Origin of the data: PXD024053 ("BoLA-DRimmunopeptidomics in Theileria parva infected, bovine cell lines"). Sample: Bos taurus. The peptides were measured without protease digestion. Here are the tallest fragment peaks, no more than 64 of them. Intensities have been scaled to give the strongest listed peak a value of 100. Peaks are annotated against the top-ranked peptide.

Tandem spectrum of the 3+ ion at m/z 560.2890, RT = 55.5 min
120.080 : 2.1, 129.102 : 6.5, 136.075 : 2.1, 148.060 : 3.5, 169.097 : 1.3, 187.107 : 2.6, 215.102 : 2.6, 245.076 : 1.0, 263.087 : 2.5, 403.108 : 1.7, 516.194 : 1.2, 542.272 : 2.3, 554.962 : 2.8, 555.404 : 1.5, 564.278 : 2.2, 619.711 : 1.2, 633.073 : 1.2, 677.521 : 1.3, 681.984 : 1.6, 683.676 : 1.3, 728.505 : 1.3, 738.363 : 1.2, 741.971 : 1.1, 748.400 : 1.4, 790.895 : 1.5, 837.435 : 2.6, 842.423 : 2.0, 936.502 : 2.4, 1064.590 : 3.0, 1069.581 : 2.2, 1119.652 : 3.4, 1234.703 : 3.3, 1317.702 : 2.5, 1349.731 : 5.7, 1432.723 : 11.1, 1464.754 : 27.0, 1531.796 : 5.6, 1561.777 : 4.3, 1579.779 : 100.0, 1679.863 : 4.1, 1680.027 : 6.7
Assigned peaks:
120.080,Imm-F
148.060,y1
187.107,a2
215.102,b2
245.076,y2-H2O
263.087,y2
403.108,internal-DDDG
738.363,y6
837.435,y7
842.423,b8
936.502,y8
1064.590,y9
1069.581,b10
1234.703,y11
1349.731,y12
1464.754,y13
1531.796,b14
1561.777,y14-H2O
1579.779,y14
Putative peptide: VDDDGIKVVKVTFDE
ID confidence: 99%
Modifications: none; Chemical formula: C74H119N17O27; Calculated monoisotopic mass: 1677.8461 Da; Bonds covered: 11 of 14; Protein match: Transmembrane protein 106C (TMEM106C, Q3T144); Protein's organism: Bos taurus; Precursor neutral mass: 1677.845 Da; Order not fixed by the main ion series: G5-I6, V11-F13